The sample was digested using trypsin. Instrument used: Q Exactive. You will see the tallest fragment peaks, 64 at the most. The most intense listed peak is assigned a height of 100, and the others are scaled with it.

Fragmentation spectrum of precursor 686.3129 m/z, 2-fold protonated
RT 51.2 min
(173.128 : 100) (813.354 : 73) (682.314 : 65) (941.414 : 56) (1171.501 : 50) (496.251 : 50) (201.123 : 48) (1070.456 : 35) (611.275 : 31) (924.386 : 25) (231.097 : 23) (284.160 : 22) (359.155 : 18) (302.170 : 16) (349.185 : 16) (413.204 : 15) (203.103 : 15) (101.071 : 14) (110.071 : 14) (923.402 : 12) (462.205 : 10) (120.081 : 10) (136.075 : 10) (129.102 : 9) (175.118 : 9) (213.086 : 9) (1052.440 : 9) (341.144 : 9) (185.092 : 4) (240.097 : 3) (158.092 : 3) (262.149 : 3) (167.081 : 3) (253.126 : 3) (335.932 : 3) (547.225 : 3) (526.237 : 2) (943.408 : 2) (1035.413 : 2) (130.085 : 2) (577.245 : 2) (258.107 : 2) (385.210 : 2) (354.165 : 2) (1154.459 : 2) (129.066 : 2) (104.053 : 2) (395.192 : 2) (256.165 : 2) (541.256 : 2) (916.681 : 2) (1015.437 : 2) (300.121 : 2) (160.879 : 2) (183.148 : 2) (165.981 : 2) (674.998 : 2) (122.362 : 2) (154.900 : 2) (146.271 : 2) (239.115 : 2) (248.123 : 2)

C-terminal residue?
Arginine, R.

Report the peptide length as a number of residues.
Peptide length = 12 residues.

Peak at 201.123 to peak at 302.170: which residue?
The separation is 101.047, consistent with threonine (T) at residue mass 101.048.

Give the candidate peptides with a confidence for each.
SLTEQMADFSSR
Probability: 99%

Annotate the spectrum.
- Imm-Q, 101.071
- Imm-M, 104.053
- Imm-F, 120.081
- y(1)-NH3, 158.092
- a(2), 173.128
- y(1), 175.118
- b(2), 201.123
- int TE-CO, 203.103
- int TE-H2O, 213.086
- int TE, 231.097
- int EQ-H2O, 240.097
- int EQ, 258.107
- y(2), 262.149
- b(3)-H2O, 284.160
- b(3), 302.170
- int TEQ-H2O, 341.144
- y(3), 349.185
- int TEQ, 359.155
- b(4)-H2O, 413.204
- y(8)-H2O^2, 462.205
- y(4), 496.251
- b(5)-H2O, 541.256
- y(10)-H2O^2, 577.245
- y(5), 611.275
- y(6), 682.314
- y(7), 813.354
- y(8)-H2O, 923.402
- y(8)-NH3, 924.386
- y(8), 941.414
- y(9)-H2O, 1052.440
- y(9), 1070.456
- y(10), 1171.501

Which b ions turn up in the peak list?
b2 and b3.

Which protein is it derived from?
Peptidase S8 (BKP66_06865, A0AAP7N6Z5), residues 478 to 489 (not unique: other genes encoding it, 1).